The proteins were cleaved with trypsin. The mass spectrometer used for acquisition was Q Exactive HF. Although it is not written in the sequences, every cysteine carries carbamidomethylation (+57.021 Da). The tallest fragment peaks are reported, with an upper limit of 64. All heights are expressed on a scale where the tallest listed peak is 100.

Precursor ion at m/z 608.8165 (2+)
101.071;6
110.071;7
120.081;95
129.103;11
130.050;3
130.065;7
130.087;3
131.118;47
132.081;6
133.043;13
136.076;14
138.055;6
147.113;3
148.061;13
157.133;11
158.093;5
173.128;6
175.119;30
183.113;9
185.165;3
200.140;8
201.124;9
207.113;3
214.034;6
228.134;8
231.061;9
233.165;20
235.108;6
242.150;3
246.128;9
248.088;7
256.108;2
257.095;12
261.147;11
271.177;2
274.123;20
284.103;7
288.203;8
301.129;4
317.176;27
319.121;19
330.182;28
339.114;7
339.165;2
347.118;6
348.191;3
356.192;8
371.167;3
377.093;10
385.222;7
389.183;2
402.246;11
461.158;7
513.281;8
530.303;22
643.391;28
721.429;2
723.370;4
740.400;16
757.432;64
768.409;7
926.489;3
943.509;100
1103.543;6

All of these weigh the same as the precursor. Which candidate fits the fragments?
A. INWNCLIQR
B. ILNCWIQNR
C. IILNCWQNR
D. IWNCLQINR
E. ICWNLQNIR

E, i.e. ICWNLQNIR.

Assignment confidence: near certain, 99%
Fragment matches: imm(Q) = 101.071, imm(C(cam)) = 133.043, y1-NH3 = 158.093, y1 = 175.119, a2 = 246.128, b2-H2O = 256.108, y2-NH3 = 271.177, b2 = 274.123, y2 = 288.203, int(NLQ) = 356.192, y3-NH3 = 385.222, y3 = 402.246, int(CWN) = 461.158, y4-NH3 = 513.281, y4 = 530.303, y5 = 643.391, y6-NH3 = 740.400, y6 = 757.432, y7-NH3 = 926.489, y7 = 943.509, y8 = 1103.543